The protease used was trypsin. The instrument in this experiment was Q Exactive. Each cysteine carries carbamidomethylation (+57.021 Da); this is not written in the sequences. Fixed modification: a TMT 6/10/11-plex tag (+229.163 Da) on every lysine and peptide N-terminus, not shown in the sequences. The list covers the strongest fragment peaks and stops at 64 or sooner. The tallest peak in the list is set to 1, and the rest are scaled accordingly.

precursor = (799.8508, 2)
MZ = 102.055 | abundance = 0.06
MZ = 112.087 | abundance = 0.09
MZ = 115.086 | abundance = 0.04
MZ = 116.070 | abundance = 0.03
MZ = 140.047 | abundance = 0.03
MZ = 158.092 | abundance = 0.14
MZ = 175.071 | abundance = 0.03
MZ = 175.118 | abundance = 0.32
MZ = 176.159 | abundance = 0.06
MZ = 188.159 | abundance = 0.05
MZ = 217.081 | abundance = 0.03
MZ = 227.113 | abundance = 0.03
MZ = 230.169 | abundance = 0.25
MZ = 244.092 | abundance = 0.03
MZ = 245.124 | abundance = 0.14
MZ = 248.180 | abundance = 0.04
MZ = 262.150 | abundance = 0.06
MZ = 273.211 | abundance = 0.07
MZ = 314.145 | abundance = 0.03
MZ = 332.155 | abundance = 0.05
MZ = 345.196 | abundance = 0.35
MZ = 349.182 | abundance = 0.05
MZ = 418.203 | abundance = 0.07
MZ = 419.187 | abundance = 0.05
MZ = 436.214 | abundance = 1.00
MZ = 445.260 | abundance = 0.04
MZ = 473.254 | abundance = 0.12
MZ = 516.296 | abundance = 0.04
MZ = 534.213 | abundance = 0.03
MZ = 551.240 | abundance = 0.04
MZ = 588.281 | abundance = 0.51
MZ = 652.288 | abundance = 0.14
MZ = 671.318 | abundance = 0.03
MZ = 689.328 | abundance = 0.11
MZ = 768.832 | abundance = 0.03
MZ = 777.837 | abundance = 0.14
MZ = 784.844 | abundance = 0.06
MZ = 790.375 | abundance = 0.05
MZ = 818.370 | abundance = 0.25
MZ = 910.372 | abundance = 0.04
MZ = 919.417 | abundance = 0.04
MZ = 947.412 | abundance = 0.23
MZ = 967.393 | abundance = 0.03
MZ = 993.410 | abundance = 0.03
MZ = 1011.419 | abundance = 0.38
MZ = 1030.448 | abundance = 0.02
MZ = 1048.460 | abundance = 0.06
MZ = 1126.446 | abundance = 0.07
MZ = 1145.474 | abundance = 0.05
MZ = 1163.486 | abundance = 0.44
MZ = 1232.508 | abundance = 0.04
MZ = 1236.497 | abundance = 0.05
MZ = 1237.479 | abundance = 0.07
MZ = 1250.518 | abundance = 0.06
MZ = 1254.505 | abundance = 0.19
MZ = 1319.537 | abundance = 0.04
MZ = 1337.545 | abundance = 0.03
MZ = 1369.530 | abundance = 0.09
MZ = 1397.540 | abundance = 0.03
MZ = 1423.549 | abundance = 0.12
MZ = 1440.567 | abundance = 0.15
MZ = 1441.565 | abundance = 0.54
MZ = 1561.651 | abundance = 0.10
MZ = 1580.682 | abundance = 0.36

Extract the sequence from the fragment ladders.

Precursor: m/z 799.8508; charge: 2+; neutral mass: 1597.687 Da.

y series, C-terminal end first, starting from the mass of water plus a proton (19.018):
y1 175.118: +156.100 = R
y2 262.150: +87.032 = S
y3 349.182: +87.032 = S
y4 436.214: +87.032 = S
y5 551.240: +115.026 = D
y6 652.288: +101.048 = T
y8 910.372: +258.084 = a mass that would fit E + E
y9 1011.419: +101.047 = T
y10 1126.446: +115.027 = D
y11 1254.505: +128.059 = Q
Last y -> MH+ (whole peptide): 344.19 = D with the terminal +229.16

The b ladder begins at 1.007 (a proton) and is read from the N-terminus:
b1 345.196: +344.189 = D with the terminal +229.16
b2 473.254: +128.058 = Q
b3 588.281: +115.027 = D
b4 689.328: +101.047 = T
b5 818.370: +129.042 = E
b6 947.412: +129.042 = E
b7 1048.460: +101.048 = T
b8 1163.486: +115.026 = D
b9 1250.518: +87.032 = S
b10 1337.545: +87.027 = S
Last b ion to MH+ minus water: 243.14 = a gap (could be R + S, in either order)

The matched sequence, DQDTEETDSSSR, has a theoretical mass of 1597.691 Da.

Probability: 0.99
Fragment ions:
| m/z | ion |
|---|---|
| 175.118 | y1 |
| 262.150 | y2 |
| 349.182 | y3 |
| 436.214 | y4 |
| 551.240 | y5 |
| 652.288 | y6 |
| 910.372 | y8 |
| 1011.419 | y9 |
| 1126.446 | y10 |
| 1254.505 | y11 |
| 345.196 | b1 |
| 473.254 | b2 |
| 588.281 | b3 |
| 689.328 | b4 |
| 818.370 | b5 |
| 947.412 | b6 |
| 1048.460 | b7 |
| 1163.486 | b8 |
| 1250.518 | b9 |
| 1337.545 | b10 |
| 158.092 | y1-NH3 |
| 245.124 | y2-NH3 |
| 332.155 | y3-NH3 |
| 418.203 | y4-H2O |
| 419.187 | y4-NH3 |
| 534.213 | y5-NH3 |
| 993.410 | y9-H2O |
| 1236.497 | y11-H2O |
| 1237.479 | y11-NH3 |
| 671.318 | b4-H2O |
| 1030.448 | b7-H2O |
| 1145.474 | b8-H2O |
| 1232.508 | b9-H2O |
| 1319.537 | b10-H2O |
| 445.260 | a2 |
| 790.375 | a5 |
| 919.417 | a6 |
| 175.071 | int(SS) |
| 217.081 | int(DT) |
| 244.092 | int(QD) |
| 102.055 | imm(E) |
| 112.087 | imm(R-NH3) |
| 230.169 | cleaved tag |